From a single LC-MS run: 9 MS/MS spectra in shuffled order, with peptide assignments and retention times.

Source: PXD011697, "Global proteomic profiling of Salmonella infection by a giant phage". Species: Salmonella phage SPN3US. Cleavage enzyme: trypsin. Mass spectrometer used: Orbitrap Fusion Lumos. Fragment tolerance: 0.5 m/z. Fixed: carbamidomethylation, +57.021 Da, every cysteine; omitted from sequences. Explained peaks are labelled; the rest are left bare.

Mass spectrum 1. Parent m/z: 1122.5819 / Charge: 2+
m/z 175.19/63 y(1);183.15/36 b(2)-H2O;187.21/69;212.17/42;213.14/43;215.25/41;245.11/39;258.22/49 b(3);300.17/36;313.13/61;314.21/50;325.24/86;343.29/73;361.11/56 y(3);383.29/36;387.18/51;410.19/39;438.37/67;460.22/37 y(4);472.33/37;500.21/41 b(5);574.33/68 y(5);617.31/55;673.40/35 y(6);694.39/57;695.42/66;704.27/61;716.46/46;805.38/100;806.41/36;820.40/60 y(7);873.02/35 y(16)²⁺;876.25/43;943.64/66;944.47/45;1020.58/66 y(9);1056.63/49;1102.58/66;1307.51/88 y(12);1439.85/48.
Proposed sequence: LSGLEPLNIGDDSLFVNVGER [very high, 99%]
tR = 97.6 min

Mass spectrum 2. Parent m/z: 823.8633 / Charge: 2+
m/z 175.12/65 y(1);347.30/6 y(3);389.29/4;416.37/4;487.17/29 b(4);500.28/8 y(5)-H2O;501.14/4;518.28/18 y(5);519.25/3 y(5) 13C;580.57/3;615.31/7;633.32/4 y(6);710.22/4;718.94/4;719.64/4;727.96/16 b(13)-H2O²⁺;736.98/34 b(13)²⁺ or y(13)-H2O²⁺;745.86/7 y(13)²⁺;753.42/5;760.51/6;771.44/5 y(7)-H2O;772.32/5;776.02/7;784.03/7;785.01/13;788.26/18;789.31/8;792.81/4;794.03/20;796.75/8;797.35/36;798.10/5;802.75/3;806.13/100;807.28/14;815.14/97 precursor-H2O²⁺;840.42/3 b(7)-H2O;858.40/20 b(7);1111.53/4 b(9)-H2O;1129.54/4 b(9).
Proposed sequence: RTNDQQDRDGNGDR [very high, 99%]
tR = 25.3 min

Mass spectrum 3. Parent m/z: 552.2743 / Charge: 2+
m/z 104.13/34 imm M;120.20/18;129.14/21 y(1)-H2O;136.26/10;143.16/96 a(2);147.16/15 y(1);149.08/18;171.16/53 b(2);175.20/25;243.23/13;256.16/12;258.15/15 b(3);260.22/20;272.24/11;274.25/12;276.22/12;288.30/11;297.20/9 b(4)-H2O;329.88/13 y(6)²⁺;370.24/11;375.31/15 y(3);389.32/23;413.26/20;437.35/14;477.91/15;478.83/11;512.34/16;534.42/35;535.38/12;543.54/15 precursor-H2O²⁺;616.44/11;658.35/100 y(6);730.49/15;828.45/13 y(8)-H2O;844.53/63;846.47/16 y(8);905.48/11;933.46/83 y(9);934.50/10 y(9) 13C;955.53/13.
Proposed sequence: AVSGMPGEEVK [very high, 99%]
tR = 36.4 min

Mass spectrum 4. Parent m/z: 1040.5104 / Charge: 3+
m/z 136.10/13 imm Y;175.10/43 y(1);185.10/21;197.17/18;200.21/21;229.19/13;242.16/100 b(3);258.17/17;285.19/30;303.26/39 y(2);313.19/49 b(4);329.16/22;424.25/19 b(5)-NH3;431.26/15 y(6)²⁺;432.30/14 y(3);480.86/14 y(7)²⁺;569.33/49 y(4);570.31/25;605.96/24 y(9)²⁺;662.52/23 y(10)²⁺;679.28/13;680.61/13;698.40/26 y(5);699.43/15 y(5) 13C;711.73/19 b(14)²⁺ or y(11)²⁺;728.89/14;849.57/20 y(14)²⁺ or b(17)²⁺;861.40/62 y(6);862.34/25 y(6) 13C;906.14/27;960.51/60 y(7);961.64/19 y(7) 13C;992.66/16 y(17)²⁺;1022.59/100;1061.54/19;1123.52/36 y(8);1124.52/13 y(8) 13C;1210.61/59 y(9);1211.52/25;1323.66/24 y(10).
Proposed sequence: GALAQEATQEHGTQGFAVLSYVYEHEKR [very high, 99%]
tR = 76.3 min

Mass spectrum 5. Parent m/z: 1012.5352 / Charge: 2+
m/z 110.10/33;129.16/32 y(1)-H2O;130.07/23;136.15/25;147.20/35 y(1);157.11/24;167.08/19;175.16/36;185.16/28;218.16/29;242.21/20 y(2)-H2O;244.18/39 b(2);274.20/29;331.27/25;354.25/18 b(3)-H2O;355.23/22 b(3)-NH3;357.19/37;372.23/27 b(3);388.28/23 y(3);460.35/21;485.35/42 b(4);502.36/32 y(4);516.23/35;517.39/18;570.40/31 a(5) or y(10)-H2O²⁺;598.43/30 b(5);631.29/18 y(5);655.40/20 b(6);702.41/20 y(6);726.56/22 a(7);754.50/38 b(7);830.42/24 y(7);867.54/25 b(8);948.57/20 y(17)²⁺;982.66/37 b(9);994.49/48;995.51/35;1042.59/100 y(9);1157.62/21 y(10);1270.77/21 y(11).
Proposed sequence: KDQLLGVIDPDQAENQIK [very high, 99%]
tR = 67.4 min

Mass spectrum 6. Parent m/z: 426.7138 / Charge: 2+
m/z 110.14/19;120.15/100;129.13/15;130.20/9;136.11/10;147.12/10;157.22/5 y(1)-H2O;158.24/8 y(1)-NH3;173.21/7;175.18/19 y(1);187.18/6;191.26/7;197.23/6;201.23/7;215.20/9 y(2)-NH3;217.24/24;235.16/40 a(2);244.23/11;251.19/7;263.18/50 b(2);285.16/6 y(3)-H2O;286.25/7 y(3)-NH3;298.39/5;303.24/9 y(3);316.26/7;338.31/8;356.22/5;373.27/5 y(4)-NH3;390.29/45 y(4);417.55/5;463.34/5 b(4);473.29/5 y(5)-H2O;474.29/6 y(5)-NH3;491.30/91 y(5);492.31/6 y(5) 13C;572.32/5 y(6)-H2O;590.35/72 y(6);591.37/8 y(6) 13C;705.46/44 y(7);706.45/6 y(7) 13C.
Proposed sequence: FDVTSAGR [very high, 99%]
tR = 36.0 min

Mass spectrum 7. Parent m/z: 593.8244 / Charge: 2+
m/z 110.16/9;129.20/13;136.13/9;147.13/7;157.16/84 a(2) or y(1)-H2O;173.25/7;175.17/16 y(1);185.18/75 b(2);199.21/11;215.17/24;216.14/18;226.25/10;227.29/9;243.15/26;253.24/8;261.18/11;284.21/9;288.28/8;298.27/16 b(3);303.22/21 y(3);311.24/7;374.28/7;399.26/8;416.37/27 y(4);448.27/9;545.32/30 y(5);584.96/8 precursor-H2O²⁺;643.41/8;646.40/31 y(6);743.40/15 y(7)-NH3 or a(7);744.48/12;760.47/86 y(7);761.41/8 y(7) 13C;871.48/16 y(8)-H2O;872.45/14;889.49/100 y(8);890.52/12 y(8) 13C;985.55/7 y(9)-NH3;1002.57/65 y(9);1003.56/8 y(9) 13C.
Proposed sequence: ALLENTELGAR [very high, 99%]
tR = 49.7 min

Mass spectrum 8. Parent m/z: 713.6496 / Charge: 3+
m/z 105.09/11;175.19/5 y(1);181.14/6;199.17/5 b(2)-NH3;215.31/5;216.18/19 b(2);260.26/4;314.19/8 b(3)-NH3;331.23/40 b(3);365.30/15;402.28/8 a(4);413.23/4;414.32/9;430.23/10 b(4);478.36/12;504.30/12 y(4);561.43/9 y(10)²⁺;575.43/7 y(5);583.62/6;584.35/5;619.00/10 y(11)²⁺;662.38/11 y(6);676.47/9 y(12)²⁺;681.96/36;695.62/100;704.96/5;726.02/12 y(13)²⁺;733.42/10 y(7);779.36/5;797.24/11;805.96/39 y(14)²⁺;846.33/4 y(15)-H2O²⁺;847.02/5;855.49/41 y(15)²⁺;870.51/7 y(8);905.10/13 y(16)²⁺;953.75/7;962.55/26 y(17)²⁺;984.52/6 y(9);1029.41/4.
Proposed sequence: SQDVVCVDDHNHASAPMTR [very high, 99%]
tR = 44.5 min

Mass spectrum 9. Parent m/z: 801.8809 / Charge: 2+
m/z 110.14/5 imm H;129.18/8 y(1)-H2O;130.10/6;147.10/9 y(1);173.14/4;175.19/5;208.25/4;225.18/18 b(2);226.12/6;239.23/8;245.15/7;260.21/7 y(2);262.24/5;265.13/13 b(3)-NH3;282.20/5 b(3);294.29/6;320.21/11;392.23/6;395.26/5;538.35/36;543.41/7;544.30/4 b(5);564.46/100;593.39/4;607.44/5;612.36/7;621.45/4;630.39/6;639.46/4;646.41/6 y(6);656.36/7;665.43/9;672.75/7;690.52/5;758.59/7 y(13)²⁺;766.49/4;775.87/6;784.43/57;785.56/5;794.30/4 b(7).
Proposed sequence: SHGFDHLYGAEELK [very high, 99%]
tR = 49.7 min